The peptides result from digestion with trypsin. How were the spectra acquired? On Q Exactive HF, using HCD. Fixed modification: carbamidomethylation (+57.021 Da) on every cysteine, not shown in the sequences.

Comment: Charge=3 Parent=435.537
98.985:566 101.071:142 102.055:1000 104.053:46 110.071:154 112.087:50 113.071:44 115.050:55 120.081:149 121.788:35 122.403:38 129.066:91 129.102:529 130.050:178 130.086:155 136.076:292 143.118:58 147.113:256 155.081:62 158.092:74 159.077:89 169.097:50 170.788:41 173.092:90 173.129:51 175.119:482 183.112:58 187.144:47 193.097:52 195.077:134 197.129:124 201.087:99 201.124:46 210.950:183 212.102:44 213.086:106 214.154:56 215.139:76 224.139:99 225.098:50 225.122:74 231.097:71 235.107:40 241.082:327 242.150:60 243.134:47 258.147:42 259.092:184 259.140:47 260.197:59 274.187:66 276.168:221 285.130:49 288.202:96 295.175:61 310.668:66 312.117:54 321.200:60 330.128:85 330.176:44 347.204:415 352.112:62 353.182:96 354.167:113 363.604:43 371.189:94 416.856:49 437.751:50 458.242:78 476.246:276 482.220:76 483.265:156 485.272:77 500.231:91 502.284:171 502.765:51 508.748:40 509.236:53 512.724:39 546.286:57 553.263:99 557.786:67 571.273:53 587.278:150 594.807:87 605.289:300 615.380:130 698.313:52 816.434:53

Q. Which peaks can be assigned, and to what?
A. {"175.119": "y1", "276.168": "y2", "347.204": "y3", "476.246": "y4", "605.289": "y5", "242.150": "b2", "371.189": "b3", "500.231": "b4", "571.273": "b5", "158.092": "y1-NH3", "259.140": "y2-NH3", "330.176": "y3-NH3", "458.242": "y4-H2O", "587.278": "y5-H2O", "224.139": "b2-H2O", "225.122": "b2-NH3", "353.182": "b3-H2O", "354.167": "b3-NH3", "482.220": "b4-H2O", "553.263": "b5-H2O", "101.071": "a1", "214.154": "a2", "312.117": "internal EEA-H2O", "330.128": "internal EEA", "102.055": "E immonium", "112.087": "R-NH3 immonium"}

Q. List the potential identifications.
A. QLEEAEEEATR
Probability: 0.99
Alternative assignments: none close

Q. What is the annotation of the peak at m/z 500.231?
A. That peak, m/z 500.231, is b4: the first 4 residues (QLEE), charge 1+.

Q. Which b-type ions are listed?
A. b2, b3, b4 and b5.